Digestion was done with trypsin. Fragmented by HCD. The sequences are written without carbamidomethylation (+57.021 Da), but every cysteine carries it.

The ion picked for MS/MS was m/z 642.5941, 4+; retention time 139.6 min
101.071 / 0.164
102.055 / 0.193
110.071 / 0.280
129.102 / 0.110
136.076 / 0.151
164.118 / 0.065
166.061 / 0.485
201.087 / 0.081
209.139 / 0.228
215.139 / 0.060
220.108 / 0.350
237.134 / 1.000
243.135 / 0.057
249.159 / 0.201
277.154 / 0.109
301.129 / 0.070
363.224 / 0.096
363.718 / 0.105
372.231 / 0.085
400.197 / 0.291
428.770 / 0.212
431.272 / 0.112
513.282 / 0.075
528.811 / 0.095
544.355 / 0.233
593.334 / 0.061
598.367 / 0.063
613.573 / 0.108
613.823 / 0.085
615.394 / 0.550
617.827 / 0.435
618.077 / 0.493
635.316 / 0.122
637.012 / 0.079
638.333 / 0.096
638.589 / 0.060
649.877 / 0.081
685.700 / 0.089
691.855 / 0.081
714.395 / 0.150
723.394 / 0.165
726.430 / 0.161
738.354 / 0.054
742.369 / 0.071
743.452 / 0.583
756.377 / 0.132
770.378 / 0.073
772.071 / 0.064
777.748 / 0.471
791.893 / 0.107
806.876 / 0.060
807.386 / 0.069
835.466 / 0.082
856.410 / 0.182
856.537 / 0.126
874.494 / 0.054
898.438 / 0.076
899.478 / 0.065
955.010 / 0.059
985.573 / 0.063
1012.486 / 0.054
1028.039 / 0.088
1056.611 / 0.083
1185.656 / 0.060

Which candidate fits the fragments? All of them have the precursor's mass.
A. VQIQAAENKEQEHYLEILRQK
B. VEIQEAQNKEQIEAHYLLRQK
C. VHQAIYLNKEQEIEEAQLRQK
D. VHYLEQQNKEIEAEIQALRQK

The answer is D.

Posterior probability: 99%
Peaks accounted for:
Imm-Q	101.07
Imm-E	102.06
Imm-H	110.07
y1-H2O	129.10
Imm-Y	136.08
int EA	201.09
a2	209.14
int LE-CO	215.14
b2	237.13
int LE	243.14
int YL-CO	249.16
int YL	277.15
int HY	301.13
y6-NH3++	363.72
y6++	372.23
b3	400.20
y7++	428.77
y3	431.27
b4	513.28
y9++	528.81
y4	544.36
y10++	593.33
y5-NH3	598.37
y5	615.39
y20++++	617.83
y20++++ iso1	618.08
b10++	635.32
p-NH3++++	638.33
p-NH3++++ iso1	638.59
y11++	649.88
y17+++	685.70
b11++	691.86
y12++	714.40
y18+++	723.39
y6-NH3	726.43
y6	743.45
b12++	756.38
b6	770.38
y19+++	777.75
b13++	791.89
y14++	835.47
b14++	856.41
y7	856.54
b7	898.44
y16-NH3++	955.01
y8	985.57
b8	1012.49
y17++	1028.04
y9	1056.61
y10	1185.66